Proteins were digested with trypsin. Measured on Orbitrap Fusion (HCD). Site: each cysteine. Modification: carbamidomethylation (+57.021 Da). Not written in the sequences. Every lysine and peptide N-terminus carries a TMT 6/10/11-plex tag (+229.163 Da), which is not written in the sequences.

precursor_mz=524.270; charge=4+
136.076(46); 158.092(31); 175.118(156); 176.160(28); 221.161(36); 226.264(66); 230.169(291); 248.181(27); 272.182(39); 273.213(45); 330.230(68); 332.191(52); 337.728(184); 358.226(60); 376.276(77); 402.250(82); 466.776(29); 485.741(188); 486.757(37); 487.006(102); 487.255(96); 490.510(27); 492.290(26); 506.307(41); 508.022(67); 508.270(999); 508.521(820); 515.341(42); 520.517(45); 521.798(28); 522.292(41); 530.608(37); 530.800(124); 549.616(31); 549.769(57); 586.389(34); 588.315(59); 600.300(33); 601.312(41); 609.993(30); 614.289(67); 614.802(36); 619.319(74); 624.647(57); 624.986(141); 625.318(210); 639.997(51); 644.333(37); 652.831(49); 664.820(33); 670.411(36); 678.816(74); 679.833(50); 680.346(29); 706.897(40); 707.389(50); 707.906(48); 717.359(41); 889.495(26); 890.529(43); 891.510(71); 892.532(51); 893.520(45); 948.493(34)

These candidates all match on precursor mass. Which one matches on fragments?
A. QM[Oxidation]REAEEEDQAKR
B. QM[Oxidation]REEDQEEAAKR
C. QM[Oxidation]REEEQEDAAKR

The answer is B. Matched b and y ions per candidate: 5 for A, 10 for B and 7 for C.

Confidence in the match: 0.99
Annotation: prec-CH4SO++++ at 508.270; prec-CH4SO++++ isotope at 508.521; tag ion at 230.169; y4++ at 337.728; y1+ at 175.118; y7++ at 530.800; b2-H2O+ at 487.255; y5++ at 402.250; a1+ at 330.230; b1+ at 358.226; y8++ at 588.315; y9++ at 652.831; y2-NH3+ at 515.341; y7-NH3++ at 522.292; y10++ at 717.359; y11+++ at 530.608; b3-NH3+ at 644.333; y3-NH3+ at 586.389; y1-NH3+ at 158.092; y6++ at 466.776; y7-H2O++ at 521.798